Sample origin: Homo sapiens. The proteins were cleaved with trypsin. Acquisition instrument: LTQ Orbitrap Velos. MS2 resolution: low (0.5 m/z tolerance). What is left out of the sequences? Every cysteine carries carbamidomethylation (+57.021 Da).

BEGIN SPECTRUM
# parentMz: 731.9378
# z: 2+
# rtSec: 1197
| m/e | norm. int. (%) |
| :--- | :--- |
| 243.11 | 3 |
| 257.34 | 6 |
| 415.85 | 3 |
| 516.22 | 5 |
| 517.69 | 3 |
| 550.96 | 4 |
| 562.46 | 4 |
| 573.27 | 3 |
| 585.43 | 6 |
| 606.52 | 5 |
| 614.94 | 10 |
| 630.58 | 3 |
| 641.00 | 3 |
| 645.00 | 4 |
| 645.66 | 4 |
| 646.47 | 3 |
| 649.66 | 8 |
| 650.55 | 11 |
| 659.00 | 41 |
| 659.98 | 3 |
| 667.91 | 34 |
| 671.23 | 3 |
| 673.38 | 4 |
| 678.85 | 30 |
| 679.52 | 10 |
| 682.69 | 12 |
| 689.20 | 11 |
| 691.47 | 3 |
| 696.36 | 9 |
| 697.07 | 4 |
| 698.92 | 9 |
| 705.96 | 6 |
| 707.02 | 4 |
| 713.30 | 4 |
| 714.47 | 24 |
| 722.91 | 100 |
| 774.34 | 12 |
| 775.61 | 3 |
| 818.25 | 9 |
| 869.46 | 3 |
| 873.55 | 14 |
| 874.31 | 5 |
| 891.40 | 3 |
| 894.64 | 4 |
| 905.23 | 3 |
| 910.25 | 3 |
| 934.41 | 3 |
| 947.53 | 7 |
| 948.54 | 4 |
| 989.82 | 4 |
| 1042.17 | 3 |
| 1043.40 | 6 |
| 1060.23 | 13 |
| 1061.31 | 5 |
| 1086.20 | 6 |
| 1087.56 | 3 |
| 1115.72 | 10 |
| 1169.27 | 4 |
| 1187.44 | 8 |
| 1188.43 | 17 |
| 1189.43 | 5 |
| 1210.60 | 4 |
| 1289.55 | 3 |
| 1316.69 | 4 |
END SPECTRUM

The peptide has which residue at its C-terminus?
The residue is lysine (K).

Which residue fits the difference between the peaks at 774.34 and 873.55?
The gap comes to 99.21. The residue that fits is valine (V), residue mass 99.07.

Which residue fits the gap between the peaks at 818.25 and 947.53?
The two peaks differ by 129.28; this matches glutamate (E), residue mass 129.04.

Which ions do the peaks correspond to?
516.22,y_4
774.34,y_6 +EE
873.55,y_7 +V
1115.72,y_9 +NK
614.94,y_10++ +I
696.36,y_11++ +Y
689.20,b_6
818.25,b_7 +E
947.53,b_8 +E
1060.23,b_9 +L
1188.43,b_10 +K
1316.69,b_11 +K
659.00,b_11++
1210.60,y_10-H2O
573.27,b_5-NH3
671.23,b_6-H2O
1043.40,b_9-NH3
722.91,precursor-H2O++
948.54,b_8 13C
1061.31,b_9 13C
1189.43,b_10 13C

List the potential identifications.
* AYINKVEELKKK (prob. 0.99)